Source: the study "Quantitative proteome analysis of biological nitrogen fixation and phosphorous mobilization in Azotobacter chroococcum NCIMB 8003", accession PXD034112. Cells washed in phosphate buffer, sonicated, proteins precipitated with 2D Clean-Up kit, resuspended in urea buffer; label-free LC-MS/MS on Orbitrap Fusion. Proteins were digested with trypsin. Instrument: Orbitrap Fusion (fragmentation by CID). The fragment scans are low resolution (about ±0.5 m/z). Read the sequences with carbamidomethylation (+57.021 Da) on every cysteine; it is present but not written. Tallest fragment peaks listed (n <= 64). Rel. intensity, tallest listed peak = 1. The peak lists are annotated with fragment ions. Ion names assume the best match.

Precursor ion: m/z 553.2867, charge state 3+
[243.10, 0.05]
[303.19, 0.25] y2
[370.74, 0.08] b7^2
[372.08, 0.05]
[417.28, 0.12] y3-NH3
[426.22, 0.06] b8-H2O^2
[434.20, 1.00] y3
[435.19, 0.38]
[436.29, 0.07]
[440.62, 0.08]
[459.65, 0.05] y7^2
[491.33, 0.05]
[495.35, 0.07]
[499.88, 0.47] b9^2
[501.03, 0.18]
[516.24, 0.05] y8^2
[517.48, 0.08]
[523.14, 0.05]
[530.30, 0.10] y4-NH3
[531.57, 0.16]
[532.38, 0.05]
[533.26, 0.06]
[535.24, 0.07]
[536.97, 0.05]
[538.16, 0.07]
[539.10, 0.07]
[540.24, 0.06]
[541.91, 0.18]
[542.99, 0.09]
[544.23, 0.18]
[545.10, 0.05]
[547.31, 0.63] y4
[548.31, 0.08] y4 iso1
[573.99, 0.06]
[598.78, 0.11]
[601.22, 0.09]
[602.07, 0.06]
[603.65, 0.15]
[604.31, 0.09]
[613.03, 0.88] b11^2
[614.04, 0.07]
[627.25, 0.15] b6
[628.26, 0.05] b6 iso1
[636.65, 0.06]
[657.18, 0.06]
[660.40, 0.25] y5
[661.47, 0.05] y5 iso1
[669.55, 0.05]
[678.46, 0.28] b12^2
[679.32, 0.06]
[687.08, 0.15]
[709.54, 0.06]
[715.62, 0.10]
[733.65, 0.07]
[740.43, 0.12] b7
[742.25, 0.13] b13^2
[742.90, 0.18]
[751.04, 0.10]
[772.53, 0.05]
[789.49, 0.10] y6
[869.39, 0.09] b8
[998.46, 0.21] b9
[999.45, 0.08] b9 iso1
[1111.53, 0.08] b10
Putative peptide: THSTAELEELLMQR 99%
Chemical formula: C69H116N20O25S; Precursor mass error: +14.5 ppm; Matched intensity: 59%; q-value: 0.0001; Neutral mass: 1656.838 Da